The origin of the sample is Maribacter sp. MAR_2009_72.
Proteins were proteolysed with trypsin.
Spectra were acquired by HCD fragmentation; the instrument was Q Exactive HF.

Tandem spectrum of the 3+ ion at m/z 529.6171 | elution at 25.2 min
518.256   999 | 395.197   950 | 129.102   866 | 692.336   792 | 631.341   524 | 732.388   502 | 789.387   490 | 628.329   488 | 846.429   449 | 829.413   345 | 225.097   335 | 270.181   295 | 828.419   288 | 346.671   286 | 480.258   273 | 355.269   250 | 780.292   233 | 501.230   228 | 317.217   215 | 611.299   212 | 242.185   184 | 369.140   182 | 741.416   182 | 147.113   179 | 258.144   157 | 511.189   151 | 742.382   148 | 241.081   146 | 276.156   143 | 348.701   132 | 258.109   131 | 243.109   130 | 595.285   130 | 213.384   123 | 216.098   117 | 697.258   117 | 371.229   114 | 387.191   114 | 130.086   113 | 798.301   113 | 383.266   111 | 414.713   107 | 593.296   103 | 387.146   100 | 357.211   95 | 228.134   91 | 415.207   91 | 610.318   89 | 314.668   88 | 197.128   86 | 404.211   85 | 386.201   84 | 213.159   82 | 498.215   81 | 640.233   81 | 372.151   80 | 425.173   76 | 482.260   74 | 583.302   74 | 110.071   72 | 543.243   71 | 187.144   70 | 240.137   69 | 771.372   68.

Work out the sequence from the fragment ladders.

The precursor at m/z 529.6171, charge 3+, has a neutral mass of 1585.829 Da.

Starting from water plus a proton (19.018), the y series reads from the C-terminus:
y1 147.113: +128.095 = K
y2 276.156: +129.043 = E
y3 404.211: +128.055 = Q
y4 518.256: +114.045 = N
y5 631.341: +113.085 = L/I
y6 732.388: +101.047 = T
y7 846.429: +114.041 = N
Step from the last y ion to MH+: 740.41 = an unread stretch

Take a proton (1.007) as the start and read the b series from the N-terminus:
b2 242.185: +241.178 = possibly K + L/I
b3 371.229: +129.044 = E
b5 628.329: +257.100 = possibly A + W, or E + Q
b6 741.416: +113.087 = L/I

Reading, N- to C-terminus: <241.178>E<257.100>LNTLNQEK (unresolved stretches are given as masses). L stands for leucine or isoleucine, which have the same mass.

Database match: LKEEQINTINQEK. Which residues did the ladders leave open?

- LK: calculated 241.179, observed 241.178
- EQ: calculated 257.101, observed 257.100
Total: 1585.831 Da calculated, 1585.829 Da from the precursor.

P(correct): 99%
Ion assignments: y1-H2O = 129.102, y1-NH3 = 130.086, y1 = 147.113, NT internal = 216.098, IN internal = 228.134, b2 = 242.185, NQ internal = 243.109, EQ internal = 258.109, y2-H2O = 258.144, y2 = 276.156, b5++ = 314.668, b3 = 371.229, NQE internal = 372.151, y3-H2O = 386.201, y3-NH3 = 387.191, y3 = 404.211, y7-H2O++ = 414.713, y7-NH3++ = 415.207, y8++ = 480.258, b4-H2O = 482.260, y4-NH3 = 501.230, y4 = 518.256, b5-H2O = 610.318, b5-NH3 = 611.299, b5 = 628.329, y5 = 631.341, y6 = 732.388, b6 = 741.416, y7-H2O = 828.419, y7 = 846.429
Likely also present: SHGNDEGTPPDGFTR (3+, m/z 529.57): b2 = 225.097, b5 = 511.189, y5 = 595.285, b6 = 640.233, y6 = 692.336, b7 = 697.258, y7 = 789.387, b8 = 798.301